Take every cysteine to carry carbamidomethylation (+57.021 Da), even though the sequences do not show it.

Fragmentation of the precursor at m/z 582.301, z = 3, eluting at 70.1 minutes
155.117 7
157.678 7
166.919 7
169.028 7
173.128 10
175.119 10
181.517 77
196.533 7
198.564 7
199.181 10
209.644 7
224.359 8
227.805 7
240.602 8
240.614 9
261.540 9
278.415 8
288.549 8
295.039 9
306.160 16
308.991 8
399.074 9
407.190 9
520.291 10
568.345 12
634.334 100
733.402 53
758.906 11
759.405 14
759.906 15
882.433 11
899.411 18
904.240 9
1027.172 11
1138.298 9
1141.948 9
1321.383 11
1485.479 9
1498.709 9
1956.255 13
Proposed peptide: ESAPTLDANLVNTLMR
Probability correct: 90%
Mods: none
Molecular formula: C73H125N21O26S
Share of listed intensity explained: 35%
Cleavages seen: 6 of 15
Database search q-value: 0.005
Source protein: AAA+ ATPase domain-containing protein (CHLRE_02g107050v5, A0A2K3E2P7)
Neutral mass: 1743.881 Da
Fragment ions: y5 634.334, y6 733.402, b9 899.411, y2 306.160, y4 520.291, y1 175.119

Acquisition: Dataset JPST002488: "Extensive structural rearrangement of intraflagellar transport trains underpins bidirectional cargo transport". The sample was prepared from Chlamydomonas reinhardtii. The study determines the structure of retrograde intraflagellar transport trains in Chlamydomonas cilia using cryo-electron tomography and in situ cross-linking mass spectrometry. Cilia from a temperature-sensitive dynein-2 mutant, shifted to the restrictive temperature to enrich retrograde trains, were cross-linked with DSSO during deciliation. Size-exclusion fractions of the digest were analysed by LC-MS in two independent preparations. Deciliated cilia cross-linked in situ with 1 mM DSSO, acetone precipitated, reduced, alkylated, digested with trypsin/LysC, C18 desalted, fractionated by Superdex 30 size exclusion chromatography; Orbitrap Eclipse LC-MS with FAIMS at several compensation voltages. Experimental condition: strain: CC-4422 (dhc1b-3, mt+); genotype: dhc1b-3 temperature-sensitive dynein-2 heavy chain mutant; material: cilia; treatment: 34 °C for 10 hours, in situ DSSO cross-linking; medium: Tris-acetate-phosphate (TAP); extract: DSSO cross-linked peptides, size exclusion chromatography fraction; fraction: SEC C4. Digestion was done with trypsin. The instrument used was Orbitrap Eclipse.